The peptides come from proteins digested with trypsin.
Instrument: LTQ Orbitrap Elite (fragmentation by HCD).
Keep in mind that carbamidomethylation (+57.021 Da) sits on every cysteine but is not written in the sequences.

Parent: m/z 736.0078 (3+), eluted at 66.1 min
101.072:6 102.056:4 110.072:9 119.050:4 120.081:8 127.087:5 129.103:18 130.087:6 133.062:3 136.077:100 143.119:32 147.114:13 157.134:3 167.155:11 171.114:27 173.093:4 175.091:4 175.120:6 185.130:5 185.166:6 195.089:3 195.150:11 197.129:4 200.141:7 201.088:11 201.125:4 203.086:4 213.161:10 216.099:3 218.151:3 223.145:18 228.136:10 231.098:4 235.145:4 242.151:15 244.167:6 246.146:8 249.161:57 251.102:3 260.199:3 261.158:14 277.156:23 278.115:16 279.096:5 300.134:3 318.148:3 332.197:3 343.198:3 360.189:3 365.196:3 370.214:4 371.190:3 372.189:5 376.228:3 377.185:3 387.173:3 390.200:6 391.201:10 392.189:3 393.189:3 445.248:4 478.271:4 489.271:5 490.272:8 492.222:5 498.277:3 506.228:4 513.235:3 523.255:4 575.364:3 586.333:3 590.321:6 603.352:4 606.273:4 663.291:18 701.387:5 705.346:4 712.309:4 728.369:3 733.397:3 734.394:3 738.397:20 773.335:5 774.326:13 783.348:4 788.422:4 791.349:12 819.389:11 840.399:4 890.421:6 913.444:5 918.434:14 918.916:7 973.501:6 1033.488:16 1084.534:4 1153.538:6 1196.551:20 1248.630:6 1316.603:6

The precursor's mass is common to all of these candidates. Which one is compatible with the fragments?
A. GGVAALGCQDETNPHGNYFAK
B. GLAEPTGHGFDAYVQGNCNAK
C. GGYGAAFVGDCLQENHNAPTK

Option: B; peptide: GLAEPTGHGFDAYVQGNCNAK. How many b and y ions does each candidate match? 2 for A, 13 for B and 3 for C.

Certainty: very high
Ion assignments:
| m/z | ion |
|---|---|
| 101.072 | imm Q |
| 102.056 | imm E |
| 110.072 | imm H |
| 120.081 | imm F |
| 129.103 | y1-H2O |
| 130.087 | y1-NH3 |
| 136.077 | imm Y |
| 143.119 | a2 |
| 147.114 | y1 |
| 171.114 | b2 |
| 200.141 | y2-H2O |
| 201.125 | y2-NH3 |
| 218.151 | y2 |
| 242.151 | b3 |
| 300.134 | QGN internal |
| 332.197 | y3 |
| 343.198 | a4 |
| 371.190 | b4 |
| 391.201 | YVQ internal |
| 393.189 | PTGH internal |
| 492.222 | y4 |
| 606.273 | y5 |
| 663.291 | y6 |
| 774.326 | y7-NH3 |
| 791.349 | y7 |
| 890.421 | y8 |
| 1153.538 | b12 |
| 1316.603 | b13 |
Probably mixed in: YLYDVNDTVENK (2+), giving y2 261.158, b2 277.156, y3 390.200, y4 489.271, y5 590.321, y6 705.346, y7 819.389, y9 1033.488, y10 1196.551